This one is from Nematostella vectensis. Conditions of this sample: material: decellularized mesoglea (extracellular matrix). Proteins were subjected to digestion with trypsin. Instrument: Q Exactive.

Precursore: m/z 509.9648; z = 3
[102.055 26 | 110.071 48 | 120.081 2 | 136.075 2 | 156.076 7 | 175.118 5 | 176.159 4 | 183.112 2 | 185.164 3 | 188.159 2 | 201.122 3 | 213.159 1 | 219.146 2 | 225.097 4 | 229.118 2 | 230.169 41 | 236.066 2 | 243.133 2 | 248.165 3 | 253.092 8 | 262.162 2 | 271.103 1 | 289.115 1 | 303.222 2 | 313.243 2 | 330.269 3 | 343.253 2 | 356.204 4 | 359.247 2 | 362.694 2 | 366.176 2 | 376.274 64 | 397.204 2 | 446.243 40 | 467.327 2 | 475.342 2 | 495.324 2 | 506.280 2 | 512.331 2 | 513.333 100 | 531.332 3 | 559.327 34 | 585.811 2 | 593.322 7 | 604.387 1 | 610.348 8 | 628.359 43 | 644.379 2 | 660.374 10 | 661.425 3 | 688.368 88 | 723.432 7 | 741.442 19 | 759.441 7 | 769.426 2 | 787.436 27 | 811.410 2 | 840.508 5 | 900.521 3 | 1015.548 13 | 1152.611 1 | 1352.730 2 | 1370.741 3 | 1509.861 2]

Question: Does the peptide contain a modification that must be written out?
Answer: Yes, the peptide has a TMT 6/10/11-plex tag on the N-terminus and a TMT 6/10/11-plex tag on K9.

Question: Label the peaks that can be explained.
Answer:
m/z 513.333: y2
m/z 688.368: b4
m/z 376.274: y1
m/z 110.071: imm H
m/z 628.359: y3
m/z 230.169: cleaved tag
m/z 446.243: b2
m/z 559.327: b3
m/z 787.436: b5
m/z 102.055: imm E
m/z 741.442: y4
m/z 1015.548: b7
m/z 660.374: a4
m/z 253.092: internal DH
m/z 610.348: y3-H2O
m/z 723.432: y4-H2O
m/z 759.441: a5
m/z 840.508: y5
m/z 225.097: internal DH-CO
m/z 201.122: internal DI-CO
m/z 531.332: a3
m/z 900.521: b6
m/z 185.164: internal VL-CO
m/z 229.118: internal DI
m/z 366.176: internal LDH
m/z 495.324: y2-H2O
m/z 243.133: internal IE
m/z 359.247: y1-NH3
m/z 303.222: a1
m/z 769.426: b5-H2O
m/z 1152.611: b8
m/z 213.159: internal VL

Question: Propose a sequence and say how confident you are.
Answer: (tmt)-TDIEVLDHK(tmt)
ID confidence: 0.99

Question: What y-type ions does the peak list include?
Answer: y1, y2, y3, y4 and y5.

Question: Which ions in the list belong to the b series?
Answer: b2, b3, b4, b5, b6, b7 and b8.